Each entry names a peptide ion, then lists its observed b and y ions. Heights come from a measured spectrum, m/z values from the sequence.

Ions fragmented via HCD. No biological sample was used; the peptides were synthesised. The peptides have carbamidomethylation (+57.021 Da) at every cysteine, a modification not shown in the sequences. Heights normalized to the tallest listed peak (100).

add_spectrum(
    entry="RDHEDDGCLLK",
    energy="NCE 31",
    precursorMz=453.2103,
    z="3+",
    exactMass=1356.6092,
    peak_mz=[147.113,205.101,260.197,269.622,272.135,327.136,373.281,384.649,409.194,413.160,493.175,533.312,538.237,549.717,590.333,705.360,820.387,825.312,985.343,1098.427],
    rel_int=[85,43,29,44,29,52,10,34,100,23,85,10,12,15,30,30,32,20,26,10],
    assignment=["y1","b3^2","y2","b4^2","b2","b5^2","y3","b6^2","b3","b7^2","b8^2","y4","b4","b9^2","y5","y6","y7","b7","b8","b9"]
)

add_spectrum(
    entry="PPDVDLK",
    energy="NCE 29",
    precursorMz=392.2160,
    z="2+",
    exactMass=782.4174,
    peak_mz=[147.113,195.113,260.197,310.140,343.690,375.224,409.208,474.292,524.235,589.319,637.319,686.372],
    rel_int=[45,3,87,10,17,10,10,16,100,14,3,76],
    assignment=["y1","b2","y2","b3","y6^2","y3","b4","y4","b5","y5","b6","y6"]
)

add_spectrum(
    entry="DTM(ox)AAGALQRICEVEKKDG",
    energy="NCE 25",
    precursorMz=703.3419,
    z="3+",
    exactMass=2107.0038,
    peak_mz=[217.082,319.161,364.117,435.154,447.256,506.192,617.316,681.346,737.888,773.406,801.917,837.436,872.954,946.472],
    rel_int=[22,14,32,35,8,16,11,15,15,11,100,52,50,12],
    assignment=["b2","y3","b3","b4","y4","b5","y10^2","y11^2","y12^2","y13^2","y14^2","y15^2","y16^2","y17^2"]
)

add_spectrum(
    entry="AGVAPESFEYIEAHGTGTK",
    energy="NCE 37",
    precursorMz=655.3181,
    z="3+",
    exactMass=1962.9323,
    peak_mz=[129.066,147.113,228.134,299.171,305.182,463.251,600.310,671.347,720.344,800.390,833.391,913.474,1076.537,1205.580,1352.648,1439.680],
    rel_int=[17,41,100,19,12,41,37,28,16,46,11,22,23,10,9,13],
    assignment=["b2","y1","b3","b4","y3","y5","y6","y7","y13^2","y8","y15^2","y9","y10","y11","y12","y13"]
)

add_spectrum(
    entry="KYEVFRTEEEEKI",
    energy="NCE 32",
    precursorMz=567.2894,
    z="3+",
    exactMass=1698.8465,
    peak_mz=[132.102,211.108,260.197,292.166,389.239,412.227,421.208,517.262,518.282,520.277,527.272,590.796,591.793,640.330,647.325,656.314,667.345,704.851,720.836,776.367,784.883,786.383,823.446,877.415,1053.536,1182.579,1279.653,1311.622,1440.664],
    rel_int=[50,1,61,21,18,6,11,2,7,8,14,14,28,26,9,64,3,66,77,12,26,100,3,5,3,4,3,5,4],
    assignment=["y1","b3^2","y2","b2","y3","b6^2","b3","y8^2","y4","b4","b8^2","y9^2","b9^2","y10^2","y5","b10^2","b5","y11^2","b11^2","y6","b12^2","y12^2","b6","y7","b8","b9","y10","b10","b11"]
)

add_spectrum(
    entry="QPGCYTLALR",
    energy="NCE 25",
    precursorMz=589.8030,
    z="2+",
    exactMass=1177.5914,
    peak_mz=[175.119,226.119,283.140,288.203,359.240,448.737,472.324,477.247,525.774,573.372,736.435,896.466,953.487,1004.487,1050.540],
    rel_int=[31,1,22,27,53,6,43,9,20,100,87,5,39,1,3],
    assignment=["y1","b2","b3","y2","y3","y7^2","y4","y8^2","y9^2","y5","y6","y7","y8","b9","y9"]
)

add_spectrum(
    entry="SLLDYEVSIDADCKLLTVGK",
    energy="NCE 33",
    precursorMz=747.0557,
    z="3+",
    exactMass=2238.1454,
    peak_mz=[147.113,201.123,204.134,303.203,314.207,404.250,429.234,459.776,517.334,592.298,610.321,710.379,759.913,824.435,905.966,918.544,963.480,1020.022,1020.525,1033.571,1104.608,1219.635,1332.719,1419.751],
    rel_int=[20,100,32,12,8,23,9,5,9,5,12,30,30,15,14,6,17,10,20,9,12,26,8,29],
    assignment=["y1","b2","y2","y3","b3","y4","b4","y8^2","y5","b5","y11^2","y13^2","y14^2","y15^2","y16^2","y8","y17^2","y18^2","b9","y9","y10","y11","y12","y13"]
)